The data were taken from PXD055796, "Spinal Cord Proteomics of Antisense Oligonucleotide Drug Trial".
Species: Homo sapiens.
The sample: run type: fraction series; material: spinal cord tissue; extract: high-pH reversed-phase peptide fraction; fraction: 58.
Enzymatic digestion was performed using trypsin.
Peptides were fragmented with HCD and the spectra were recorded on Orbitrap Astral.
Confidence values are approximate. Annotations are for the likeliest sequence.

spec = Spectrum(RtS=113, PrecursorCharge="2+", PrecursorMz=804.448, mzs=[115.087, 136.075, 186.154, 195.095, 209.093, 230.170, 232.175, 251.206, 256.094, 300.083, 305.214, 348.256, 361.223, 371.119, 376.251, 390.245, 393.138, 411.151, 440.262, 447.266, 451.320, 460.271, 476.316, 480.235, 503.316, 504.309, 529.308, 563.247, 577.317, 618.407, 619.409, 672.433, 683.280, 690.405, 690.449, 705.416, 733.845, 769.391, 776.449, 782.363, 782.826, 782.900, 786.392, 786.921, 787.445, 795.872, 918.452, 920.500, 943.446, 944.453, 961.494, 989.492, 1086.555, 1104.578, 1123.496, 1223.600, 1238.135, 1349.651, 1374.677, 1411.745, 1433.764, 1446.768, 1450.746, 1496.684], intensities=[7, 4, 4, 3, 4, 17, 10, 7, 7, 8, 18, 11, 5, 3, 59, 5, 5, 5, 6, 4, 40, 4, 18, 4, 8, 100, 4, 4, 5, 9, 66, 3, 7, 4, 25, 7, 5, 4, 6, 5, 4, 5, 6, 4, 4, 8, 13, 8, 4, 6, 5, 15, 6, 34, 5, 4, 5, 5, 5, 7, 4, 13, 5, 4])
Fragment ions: 451.320 -> y1+; 619.409 -> y3+; 690.449 -> y4+; 920.500 -> y6+; 1104.578 -> y8+; 376.251 -> b1+; 504.309 -> b2+; 918.452 -> b6+; 989.492 -> b7+; 1086.555 -> b8+; 672.433 -> y4-H2O+; 786.392 -> b5-NH3+; 348.256 -> a1+; 476.316 -> a2+; 961.494 -> a7+; 305.214 -> cleaved tag
Best hit: [+304.2071]-AQPSDN[+0.9840]APAK[+304.2071] (95%)
Mods: a TMTpro tag on the N-terminus, deamidation on N6 and a TMTpro tag on K10
Formula: C57[13C]14H116N14[15N]4O23
Theoretical neutral mass: 1606.8812 Da
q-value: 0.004
Source protein: Myc box-dependent-interacting protein 1 (BIN1, O00499)
Residues: 283-292
Taxon: Homo sapiens
Observed mass: 1606.881 Da
Residues whose order the peaks leave open: P3-S4, D5-N6